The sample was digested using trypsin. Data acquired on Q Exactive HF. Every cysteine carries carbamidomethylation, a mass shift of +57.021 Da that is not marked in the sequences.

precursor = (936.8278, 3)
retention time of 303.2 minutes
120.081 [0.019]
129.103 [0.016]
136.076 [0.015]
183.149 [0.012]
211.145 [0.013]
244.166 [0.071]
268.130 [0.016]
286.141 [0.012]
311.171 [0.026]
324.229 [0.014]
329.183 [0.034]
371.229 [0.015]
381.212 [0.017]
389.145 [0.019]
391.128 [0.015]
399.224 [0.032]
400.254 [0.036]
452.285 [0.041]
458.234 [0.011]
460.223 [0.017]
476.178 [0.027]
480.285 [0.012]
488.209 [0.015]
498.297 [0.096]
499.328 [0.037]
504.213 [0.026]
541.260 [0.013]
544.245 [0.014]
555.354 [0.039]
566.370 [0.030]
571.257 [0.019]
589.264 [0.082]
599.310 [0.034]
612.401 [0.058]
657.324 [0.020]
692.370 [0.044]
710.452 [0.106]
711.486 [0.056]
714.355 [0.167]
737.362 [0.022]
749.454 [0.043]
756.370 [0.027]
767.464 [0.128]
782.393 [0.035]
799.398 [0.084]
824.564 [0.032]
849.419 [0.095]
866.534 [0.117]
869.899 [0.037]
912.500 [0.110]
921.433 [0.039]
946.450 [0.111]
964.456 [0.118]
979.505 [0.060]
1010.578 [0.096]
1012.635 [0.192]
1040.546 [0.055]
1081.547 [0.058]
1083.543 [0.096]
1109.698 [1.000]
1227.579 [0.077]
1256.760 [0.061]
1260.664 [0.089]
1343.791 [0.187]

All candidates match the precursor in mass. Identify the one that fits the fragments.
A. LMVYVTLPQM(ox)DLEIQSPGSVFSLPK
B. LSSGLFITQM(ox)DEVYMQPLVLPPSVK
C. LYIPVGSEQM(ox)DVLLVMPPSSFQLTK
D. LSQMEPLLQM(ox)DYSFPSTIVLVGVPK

D, that is, LSQMEPLLQM(ox)DYSFPSTIVLVGVPK. Match counts for b and y ions: 1 for A, 0 for B, 1 for C and 17 for D.

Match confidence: 99%
Peak identities: 120.081: immonium F | 129.103: y1-H2O | 136.076: immonium Y | 183.149: int. PL-CO | 211.145: int. PL | 244.166: y2 | 268.130: int. PST-H2O | 286.141: int. PST | 311.171: b3-H2O | 324.229: int. PLL | 329.183: b3 | 391.128: int. QM(ox)D | 399.224: int. PSTI | 400.254: y4 | 452.285: int. PLLQ | 460.223: b4 | 498.297: int. PSTIV | 499.328: y5 | 504.213: int. LQM(ox)D | 555.354: y11²⁺ | 571.257: b5-H2O | 589.264: b5 | 612.401: y6 | 711.486: y7 | 714.355: int. PLLQM(ox)D | 799.398: b7 | 824.564: y8 | 912.500: b8 | 1012.635: y10 | 1040.546: b9 | 1109.698: y11 | 1256.760: y12 | 1343.791: y13